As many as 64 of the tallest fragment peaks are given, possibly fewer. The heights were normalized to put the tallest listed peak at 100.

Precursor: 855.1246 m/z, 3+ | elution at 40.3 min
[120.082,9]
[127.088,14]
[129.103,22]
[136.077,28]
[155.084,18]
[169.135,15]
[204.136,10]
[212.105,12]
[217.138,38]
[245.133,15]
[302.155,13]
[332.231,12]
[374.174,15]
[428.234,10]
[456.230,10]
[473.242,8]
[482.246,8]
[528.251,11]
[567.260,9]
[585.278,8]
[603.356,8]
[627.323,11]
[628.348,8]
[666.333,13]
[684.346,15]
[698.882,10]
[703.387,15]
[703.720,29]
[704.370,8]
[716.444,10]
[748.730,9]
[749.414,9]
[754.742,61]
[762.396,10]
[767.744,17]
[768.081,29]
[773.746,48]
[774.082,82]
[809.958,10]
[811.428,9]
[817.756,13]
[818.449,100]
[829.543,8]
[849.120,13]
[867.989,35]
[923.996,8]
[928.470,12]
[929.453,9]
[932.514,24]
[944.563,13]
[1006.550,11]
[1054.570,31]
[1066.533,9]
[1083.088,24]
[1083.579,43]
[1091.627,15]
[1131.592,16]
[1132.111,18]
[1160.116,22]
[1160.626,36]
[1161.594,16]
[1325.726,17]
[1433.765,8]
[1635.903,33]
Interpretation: IMGPGPFEVPAAAAYFDIIRDKGK (99%)
Mods: none | Formula: C119H183N29O32S | Mass error: +8.4 ppm | Matched intensity: 71% | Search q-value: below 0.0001 | Neutral mass: 2562.352 Da | Residues whose order the peaks leave open: I1-M2, P6-F7, P10-A12, A14-Y15, R20-D21, G23-K24
Fragment matches:
mz,ion
120.082,immonium F
127.088,int. GP-CO
129.103,y1-H2O
136.077,immonium Y
155.084,int. GP
204.136,y2
212.105,int. GPG
217.138,a2
245.133,b2
302.155,b3
332.231,y3
374.174,int. PFE
428.234,a5
456.230,b5
473.242,int. PFEV
528.251,int. PGPFE
603.356,y5
698.882,y12++
716.444,y6
754.742,y21+++
773.746,y22+++
774.082,y22+++ 13C
818.449,y15++
829.543,y7
849.120,parent-H2O+++
867.989,y16++
923.996,y17-NH3++
928.470,b9
932.514,y17++
944.563,y8
1054.570,y19++
1083.088,y20++
1091.627,y9
1131.592,y21++
1160.116,y22++
1160.626,y22++ 13C
1325.726,y11
1635.903,y15

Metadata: Conditions of this sample: material: cells; genotype: wild type; treatment: electron donor: ethanol; dose: 20 mM; medium: sulfate basal medium with cobalt and vitamin B12; time: mid-exponential phase. Proteolysis: trypsin. Instrument = Orbitrap Exploris 480; fragmentation = HCD.